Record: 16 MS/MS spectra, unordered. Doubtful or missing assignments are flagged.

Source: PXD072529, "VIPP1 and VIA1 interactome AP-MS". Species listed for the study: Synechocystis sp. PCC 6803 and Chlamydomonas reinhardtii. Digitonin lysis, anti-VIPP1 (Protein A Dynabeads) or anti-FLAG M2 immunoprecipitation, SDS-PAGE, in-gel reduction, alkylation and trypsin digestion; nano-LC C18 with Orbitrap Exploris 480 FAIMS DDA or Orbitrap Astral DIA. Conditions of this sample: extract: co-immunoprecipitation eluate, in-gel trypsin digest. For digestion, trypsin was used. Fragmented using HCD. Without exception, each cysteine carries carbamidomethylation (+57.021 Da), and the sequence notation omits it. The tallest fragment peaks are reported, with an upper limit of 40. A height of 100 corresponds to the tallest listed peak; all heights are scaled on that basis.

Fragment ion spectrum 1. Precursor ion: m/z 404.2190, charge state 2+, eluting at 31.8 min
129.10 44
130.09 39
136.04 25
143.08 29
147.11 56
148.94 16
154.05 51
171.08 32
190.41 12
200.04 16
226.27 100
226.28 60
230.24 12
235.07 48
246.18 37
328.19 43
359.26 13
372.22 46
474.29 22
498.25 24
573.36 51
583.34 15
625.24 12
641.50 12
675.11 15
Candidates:
  SM(ox)VDIVK, probability 95%
What each peak is: y1 (147.11); y2 (246.18); y3 (359.26); y4 (474.29); y5 (573.36); b2 (235.07); y1-H2O (129.10); y1-NH3 (130.09); b2-CH4SO (171.08); b5-CH4SO (498.25); prec-CH4SO 2+ (372.22); internal VDI (328.19)

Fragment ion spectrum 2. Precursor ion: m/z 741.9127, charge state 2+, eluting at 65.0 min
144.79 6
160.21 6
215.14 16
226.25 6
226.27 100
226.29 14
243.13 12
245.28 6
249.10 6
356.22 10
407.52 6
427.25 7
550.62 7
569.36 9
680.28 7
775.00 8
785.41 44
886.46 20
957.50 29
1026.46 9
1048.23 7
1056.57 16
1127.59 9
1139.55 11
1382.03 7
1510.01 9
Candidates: no confident match

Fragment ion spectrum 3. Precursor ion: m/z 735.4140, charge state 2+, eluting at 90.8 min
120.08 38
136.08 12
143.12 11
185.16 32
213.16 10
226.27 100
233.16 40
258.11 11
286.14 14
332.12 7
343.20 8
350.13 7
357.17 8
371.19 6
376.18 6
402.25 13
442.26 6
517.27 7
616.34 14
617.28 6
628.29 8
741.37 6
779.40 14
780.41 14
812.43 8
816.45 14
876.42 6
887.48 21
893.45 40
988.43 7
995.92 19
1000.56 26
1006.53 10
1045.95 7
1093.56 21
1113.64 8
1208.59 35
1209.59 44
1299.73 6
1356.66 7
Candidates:
  VADALLAAQEDILK, probability 90%
What each peak is: y7 (816.45); y8 (887.48); y9 (1000.56); y10 (1113.64); y12 (1299.73); b3 (286.14); b4 (357.17); a2 (143.12)

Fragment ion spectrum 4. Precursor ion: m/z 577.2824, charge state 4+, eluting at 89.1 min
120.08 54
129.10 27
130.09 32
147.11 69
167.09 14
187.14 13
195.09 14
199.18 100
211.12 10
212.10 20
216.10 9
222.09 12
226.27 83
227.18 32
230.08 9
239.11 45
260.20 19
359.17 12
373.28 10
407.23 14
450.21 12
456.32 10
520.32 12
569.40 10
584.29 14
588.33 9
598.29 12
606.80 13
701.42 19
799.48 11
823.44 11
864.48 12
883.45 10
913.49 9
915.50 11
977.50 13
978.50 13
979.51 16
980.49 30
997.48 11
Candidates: no peptide assigned

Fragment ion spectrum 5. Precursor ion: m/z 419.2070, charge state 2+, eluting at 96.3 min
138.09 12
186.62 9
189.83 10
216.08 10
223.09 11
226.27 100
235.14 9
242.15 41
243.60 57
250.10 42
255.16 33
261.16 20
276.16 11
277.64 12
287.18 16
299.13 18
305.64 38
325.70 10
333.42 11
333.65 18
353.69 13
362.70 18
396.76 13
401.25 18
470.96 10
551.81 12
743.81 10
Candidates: none found

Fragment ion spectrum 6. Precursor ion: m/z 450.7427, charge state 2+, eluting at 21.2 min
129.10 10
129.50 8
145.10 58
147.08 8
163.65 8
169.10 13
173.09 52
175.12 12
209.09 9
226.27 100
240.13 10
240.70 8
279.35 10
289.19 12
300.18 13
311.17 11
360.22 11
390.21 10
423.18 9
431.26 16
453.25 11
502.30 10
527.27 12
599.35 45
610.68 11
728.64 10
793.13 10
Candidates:
  TAEPAAAAAK, probability 98%
What each peak is: y3 (289.19); y4 (360.22); y5 (431.26); y6 (502.30); y7 (599.35); y7 2+ (300.18); b2 (173.09); y1-H2O (129.10); a2 (145.10); internal PA (169.10); internal PAA (240.13); internal PAAA (311.17); internal PAAAAA (453.25)

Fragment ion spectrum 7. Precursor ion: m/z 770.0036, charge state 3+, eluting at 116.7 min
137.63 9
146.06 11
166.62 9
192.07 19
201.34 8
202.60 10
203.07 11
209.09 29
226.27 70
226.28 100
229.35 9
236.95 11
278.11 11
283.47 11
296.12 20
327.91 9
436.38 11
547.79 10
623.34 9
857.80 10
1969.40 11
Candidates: no reliable match

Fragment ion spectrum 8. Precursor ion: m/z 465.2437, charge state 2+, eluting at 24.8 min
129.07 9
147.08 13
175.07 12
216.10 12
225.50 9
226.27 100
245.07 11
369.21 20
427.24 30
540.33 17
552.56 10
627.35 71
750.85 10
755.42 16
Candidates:
  SSQQQVPR, probability 70%
  anything else, probability 30%
What each peak is: y5 (627.35); y6 (755.42); b2 (175.07); a2 (147.08)

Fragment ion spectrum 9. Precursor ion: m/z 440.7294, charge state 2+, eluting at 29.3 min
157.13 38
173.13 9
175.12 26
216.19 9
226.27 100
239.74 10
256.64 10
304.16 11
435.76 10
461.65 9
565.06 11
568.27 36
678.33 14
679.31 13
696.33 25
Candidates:
  ALQTYER, probability 90%
What each peak is: y1 (175.12); y2 (304.16); y4 (568.27); y5 (696.33); y5-H2O (678.33); y5-NH3 (679.31); a2 (157.13)

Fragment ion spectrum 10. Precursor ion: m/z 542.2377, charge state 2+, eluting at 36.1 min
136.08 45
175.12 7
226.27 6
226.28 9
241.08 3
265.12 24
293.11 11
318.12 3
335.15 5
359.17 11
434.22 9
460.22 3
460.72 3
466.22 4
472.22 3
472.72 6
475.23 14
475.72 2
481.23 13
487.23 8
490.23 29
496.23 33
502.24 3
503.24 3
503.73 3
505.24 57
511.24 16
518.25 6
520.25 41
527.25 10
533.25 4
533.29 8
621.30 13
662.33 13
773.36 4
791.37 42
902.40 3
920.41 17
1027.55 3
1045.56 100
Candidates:
  YEEEVVCR, probability 90%
What each peak is: y1 (175.12); y2 (335.15); y3 (434.22); y4 (533.29); y5 (662.33); y6 (791.37); y7 (920.41); b2 (293.11); y2-NH3 (318.12); y6-H2O (773.36); y7-H2O (902.40); a2 (265.12); imm Y (136.08)

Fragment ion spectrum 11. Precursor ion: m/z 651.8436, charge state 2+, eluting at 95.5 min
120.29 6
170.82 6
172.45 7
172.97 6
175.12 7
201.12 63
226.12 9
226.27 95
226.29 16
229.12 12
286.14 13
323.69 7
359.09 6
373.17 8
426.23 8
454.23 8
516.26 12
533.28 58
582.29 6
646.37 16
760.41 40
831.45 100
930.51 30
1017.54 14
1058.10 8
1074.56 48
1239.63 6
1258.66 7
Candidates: no reliable match

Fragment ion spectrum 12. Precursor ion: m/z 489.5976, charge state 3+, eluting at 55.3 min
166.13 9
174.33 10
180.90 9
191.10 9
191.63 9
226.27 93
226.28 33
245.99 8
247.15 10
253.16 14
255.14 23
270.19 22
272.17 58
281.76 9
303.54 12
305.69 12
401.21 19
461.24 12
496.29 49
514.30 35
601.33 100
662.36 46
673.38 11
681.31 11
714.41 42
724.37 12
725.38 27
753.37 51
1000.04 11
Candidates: unknown

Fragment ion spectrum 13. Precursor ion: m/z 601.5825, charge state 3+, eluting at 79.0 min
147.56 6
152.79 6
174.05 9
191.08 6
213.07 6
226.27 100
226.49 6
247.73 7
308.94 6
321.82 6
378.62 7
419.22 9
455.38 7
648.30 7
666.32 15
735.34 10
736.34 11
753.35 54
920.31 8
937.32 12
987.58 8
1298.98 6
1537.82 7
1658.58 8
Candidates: no peptide assigned

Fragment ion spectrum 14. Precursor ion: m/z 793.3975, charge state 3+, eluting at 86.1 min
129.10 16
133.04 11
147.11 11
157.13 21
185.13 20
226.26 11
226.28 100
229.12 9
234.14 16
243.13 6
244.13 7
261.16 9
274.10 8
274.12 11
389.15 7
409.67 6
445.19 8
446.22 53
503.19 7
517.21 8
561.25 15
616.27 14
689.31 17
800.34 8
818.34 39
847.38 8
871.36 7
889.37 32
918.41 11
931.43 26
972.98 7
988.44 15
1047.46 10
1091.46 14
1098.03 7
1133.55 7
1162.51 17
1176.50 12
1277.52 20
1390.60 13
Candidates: unidentified

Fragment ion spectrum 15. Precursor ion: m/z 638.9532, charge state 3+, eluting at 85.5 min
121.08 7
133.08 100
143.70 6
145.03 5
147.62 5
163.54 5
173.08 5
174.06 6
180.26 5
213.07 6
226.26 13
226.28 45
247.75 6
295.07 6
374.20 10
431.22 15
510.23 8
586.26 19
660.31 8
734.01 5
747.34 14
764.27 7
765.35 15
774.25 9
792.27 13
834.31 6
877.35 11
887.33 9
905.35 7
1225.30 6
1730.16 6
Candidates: not identified

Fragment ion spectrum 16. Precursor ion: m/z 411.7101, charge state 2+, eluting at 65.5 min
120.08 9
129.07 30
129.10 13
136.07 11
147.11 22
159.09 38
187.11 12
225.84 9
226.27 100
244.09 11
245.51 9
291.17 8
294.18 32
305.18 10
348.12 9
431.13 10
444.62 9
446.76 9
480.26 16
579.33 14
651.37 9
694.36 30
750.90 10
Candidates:
  AGDEFRK, probability 50%
  anything else, probability 50%
What each peak is: y1 (147.11); y4 (579.33); y5 (694.36); b2 (129.07); b3 (244.09); y1-H2O (129.10); imm F (120.08)